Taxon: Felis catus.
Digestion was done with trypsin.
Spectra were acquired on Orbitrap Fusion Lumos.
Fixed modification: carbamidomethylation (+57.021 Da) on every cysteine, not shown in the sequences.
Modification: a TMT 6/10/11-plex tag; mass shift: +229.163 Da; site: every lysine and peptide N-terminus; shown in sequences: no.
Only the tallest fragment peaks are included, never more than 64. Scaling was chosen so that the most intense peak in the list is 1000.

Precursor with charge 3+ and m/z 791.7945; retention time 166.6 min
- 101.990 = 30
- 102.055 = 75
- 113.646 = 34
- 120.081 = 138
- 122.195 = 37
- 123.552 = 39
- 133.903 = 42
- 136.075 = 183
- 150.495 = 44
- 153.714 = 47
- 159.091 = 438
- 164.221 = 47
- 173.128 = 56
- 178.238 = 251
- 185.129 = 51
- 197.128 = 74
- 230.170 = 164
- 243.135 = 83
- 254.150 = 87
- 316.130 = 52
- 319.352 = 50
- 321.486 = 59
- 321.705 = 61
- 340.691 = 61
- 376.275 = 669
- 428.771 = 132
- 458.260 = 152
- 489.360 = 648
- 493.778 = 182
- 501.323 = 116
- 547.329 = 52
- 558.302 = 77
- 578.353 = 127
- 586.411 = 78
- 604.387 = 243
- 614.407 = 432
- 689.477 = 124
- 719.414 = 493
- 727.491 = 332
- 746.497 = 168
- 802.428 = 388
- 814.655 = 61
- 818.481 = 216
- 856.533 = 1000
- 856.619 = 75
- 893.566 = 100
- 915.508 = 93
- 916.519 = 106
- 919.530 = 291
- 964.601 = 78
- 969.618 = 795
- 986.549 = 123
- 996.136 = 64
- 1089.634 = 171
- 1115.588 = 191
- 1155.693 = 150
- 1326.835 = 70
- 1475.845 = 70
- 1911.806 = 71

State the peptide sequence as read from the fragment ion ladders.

The precursor appears at m/z 791.7945 with charge 3+; its neutral mass is 2372.362 Da.

The y ions, taken from the C-terminus, build up from water plus a proton (19.018):
y1 376.275: +357.257 = K(+229.16)
y2 489.360: +113.085 = L/I
y3 604.387: +115.027 = D
y4 719.414: +115.027 = D
y5 818.481: +99.067 = V
y6 919.530: +101.049 = T
y8 1089.634: +170.104 = possibly A + V, or G + L/I (order not shown)
Step from the final y ion to the whole peptide (MH+): 1283.73 = a gap, not read here

Stepping through the b ions from the N-terminus, beginning from a proton (1.007):
b(n) 501.323: +500.316 = a gap, not read here
b(n) 614.407: +113.084 = L/I
b(n) 727.491: +113.084 = L/I
b(n) 856.533: +129.042 = E
b(n) 969.618: +113.085 = L/I
b(n) 1155.693: +186.075 = W

From b 1155.693, y 1089.634 and the neutral mass: 129.05 = E

Together the steps give [500.316]LLELWE[170.104]TVDDLK, with each open stretch written as its mass. L is written for L/I.

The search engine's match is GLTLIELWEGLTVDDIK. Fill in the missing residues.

Gap 500.316 -> (+229.16)-GLT (500.316)
Gap 170.104 -> GL (170.106)
Peptide mass: 2372.361 Da (calculated).

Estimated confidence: high, 99%
Interpreted peaks:
immonium E	102.055
immonium W	159.091
tag ion	230.170
internal-IE	243.135
internal-WE	316.130
y1	376.275
y2	489.360
b3	501.323
a4	586.411
y3	604.387
b4	614.407
y4	719.414
b5	727.491
y5	818.481
b6	856.533
y6	919.530
b7	969.618
y8	1089.634
b8	1155.693